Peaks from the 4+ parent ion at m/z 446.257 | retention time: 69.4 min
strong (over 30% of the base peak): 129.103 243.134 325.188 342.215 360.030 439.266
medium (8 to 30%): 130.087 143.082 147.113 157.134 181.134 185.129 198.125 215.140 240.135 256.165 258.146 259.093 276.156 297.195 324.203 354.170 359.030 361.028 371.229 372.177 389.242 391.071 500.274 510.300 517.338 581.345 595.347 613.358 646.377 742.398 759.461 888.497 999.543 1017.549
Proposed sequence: KVNPAAALEELEKIEK (0.99)
Formula: C79H136N20O26
Theoretical neutral mass: 1780.9935 Da
Backbone bonds with an ion: 12 of 15
Source protein: U3 small nucleolar RNA-associated protein 14 homolog A (UTP14A, Q9BVJ6)
Protein's organism: Homo sapiens
Measured neutral mass: 1780.999 Da
Ions assigned:
147.113	y1+
276.156	y2+
389.242	y3+
517.338	y4+
646.377	y5+
759.461	y6+
888.497	y7+
1017.549	y8+
342.215	b3+
439.266	b4+
510.300	b5+
581.345	b6+
129.103	y1-H2O+
130.087	y1-NH3+
258.146	y2-H2O+
371.229	y3-H2O+
999.543	y8-H2O+
500.274	y8-H2O++
324.203	b3-H2O+
325.188	b3-NH3+
143.082	internal-AA
157.134	internal-AL-CO
185.129	internal-AL
215.140	internal-LE-CO
240.135	internal-PAA
243.134	internal-LE
256.165	internal-AAL
259.093	internal-EE
354.170	internal-LEE-H2O
372.177	internal-LEE

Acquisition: Origin (species): Homo sapiens. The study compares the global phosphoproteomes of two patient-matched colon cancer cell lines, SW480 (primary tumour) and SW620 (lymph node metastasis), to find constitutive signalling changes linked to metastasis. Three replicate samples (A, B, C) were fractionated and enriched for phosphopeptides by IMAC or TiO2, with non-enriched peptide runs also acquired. Conditions of this sample: material: cultured colon cancer cells; method: Q Exactive LC-MS/MS. Proteolysis was carried out with trypsin. Ion dissociation was performed by HCD.